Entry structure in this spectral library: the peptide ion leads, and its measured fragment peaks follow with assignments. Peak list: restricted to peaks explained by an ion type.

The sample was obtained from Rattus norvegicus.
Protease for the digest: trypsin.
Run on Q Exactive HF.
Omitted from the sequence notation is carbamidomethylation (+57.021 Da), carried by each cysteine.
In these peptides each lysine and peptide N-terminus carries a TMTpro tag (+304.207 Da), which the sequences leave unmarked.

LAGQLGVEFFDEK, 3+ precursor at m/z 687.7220
(120.081,45) Imm-F
(157.097,6) GV internal
(186.087,3) GQ internal
(229.118,4) VE internal
(249.123,5) EF-CO internal
(263.102,4) FD internal
(277.118,3) EF internal
(286.140,4) GVE internal
(305.214,6) cleaved tag
(418.298,15) b(1)
(451.320,31) y(1)
(489.335,15) b(2)
(546.357,14) b(3)
(562.351,7) y(2)-H2O
(580.362,29) y(2)
(646.421,7) a(4)
(674.415,97) b(4)
(677.378,4) y(3)-H2O
(695.389,47) y(3)
(759.504,3) a(5)
(787.499,44) b(5)
(827.494,6) b(6)-NH3
(842.457,31) y(4)
(844.520,100) b(6)
(915.594,5) a(7)
(943.588,16) b(7)
(989.526,15) y(5)
(1072.632,21) b(8)
(1118.569,7) y(6)
How sure: 99%

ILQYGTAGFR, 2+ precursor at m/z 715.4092
(120.081,8) Imm-F
(136.076,5) Imm-Y
(158.092,4) y(1)-NH3
(175.119,11) y(1)
(305.214,9) cleaved tag
(362.182,4) y(3)-NH3
(390.304,9) a(1)
(418.298,16) b(1)
(433.219,3) y(4)-NH3
(531.383,8) b(2)
(608.315,5) y(6)
(659.441,11) b(3)
(771.379,7) y(7)
(822.505,4) b(4)
(899.436,9) y(8)
(980.575,3) b(6)
(1012.521,24) y(9)
(1108.636,3) b(8)
(1429.812,100) prec
How sure: 99%

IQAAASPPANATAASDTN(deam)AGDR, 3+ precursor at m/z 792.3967
(175.119,24) y(1)
(266.150,13) PPA internal
(283.140,7) PAN internal
(305.214,7) cleaved tag
(380.193,16) PPAN internal
(418.204,35) y(4)
(418.298,23) b(1)
(451.230,18) PPANA internal
(546.358,25) b(2)
(617.394,67) b(3)
(634.279,26) y(6)
(688.431,62) b(4)
(749.306,10) y(7)
(759.468,65) b(5)
(818.505,12) a(6)
(828.489,56) b(6)-H2O
(836.338,34) y(8)
(846.500,100) b(6)
(907.375,44) y(9)
(978.412,43) y(10)
(1079.460,48) y(11)
(1150.496,21) y(12)
(1264.539,19) y(13)
(1296.723,8) b(11)
(1335.576,13) y(14)
(1415.609,9) y(15)-NH3
(1432.630,39) y(15)
(1511.662,22) y(16)-H2O
(1529.682,89) y(16)
How sure: 98%

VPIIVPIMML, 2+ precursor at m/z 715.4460
(183.149,33) PI-CO internal
(197.128,2) VP internal
(211.144,41) PI internal
(235.093,12) MM-CO internal
(245.132,1) y(2)-H2O
(263.088,9) MM internal
(263.142,10) y(2)
(305.214,5) cleaved tag
(310.212,2) IVP internal
(324.228,4) PII internal
(342.184,22) PIM internal
(376.288,12) a(1)
(394.183,4) y(3)
(404.282,73) b(1)
(423.296,2) PIIV internal
(473.225,4) PIMM internal
(501.335,2) b(2)
(586.424,6) a(3)
(604.319,5) y(5)
(614.419,50) b(3)
(699.508,5) a(4)
(727.503,100) b(4)
(798.576,3) a(5)
(826.571,95) b(5)
(923.624,4) b(6)
(1036.708,4) b(7)
How sure: 99%